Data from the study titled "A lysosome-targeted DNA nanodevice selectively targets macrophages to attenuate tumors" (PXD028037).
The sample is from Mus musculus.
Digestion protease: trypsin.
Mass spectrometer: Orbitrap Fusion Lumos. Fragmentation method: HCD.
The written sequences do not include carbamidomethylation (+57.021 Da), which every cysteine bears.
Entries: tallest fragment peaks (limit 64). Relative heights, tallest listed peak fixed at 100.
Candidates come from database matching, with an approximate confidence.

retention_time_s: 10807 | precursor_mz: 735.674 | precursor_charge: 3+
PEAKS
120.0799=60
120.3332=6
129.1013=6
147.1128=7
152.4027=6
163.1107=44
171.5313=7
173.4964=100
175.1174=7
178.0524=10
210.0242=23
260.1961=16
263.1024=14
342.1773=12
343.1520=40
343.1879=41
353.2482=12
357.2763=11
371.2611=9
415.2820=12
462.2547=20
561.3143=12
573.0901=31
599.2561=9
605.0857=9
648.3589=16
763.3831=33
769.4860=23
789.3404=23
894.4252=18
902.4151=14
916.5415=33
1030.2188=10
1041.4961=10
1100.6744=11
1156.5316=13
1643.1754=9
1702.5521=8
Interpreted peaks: 147.1128 y1 | 260.1961 y2 | 462.2547 y4 | 561.3143 y5 | 648.3589 y6 | 763.3831 y7 | 894.4252 y8 | 1041.4961 y9 | 1156.5316 y10 | 789.3404 b6 | 902.4151 b7 | 129.1013 y1-H2O | 120.0799 F immonium
Likeliest peptide: LQQCCVLFDFMDSVSDLK
Certainty: almost certain, 99%
Mods: only the fixed ones
Monoisotopic mass: 2203.9952 Da
Bond coverage: 11 of 17
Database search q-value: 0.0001
Species: Mus musculus
Observed mass: 2204.000 Da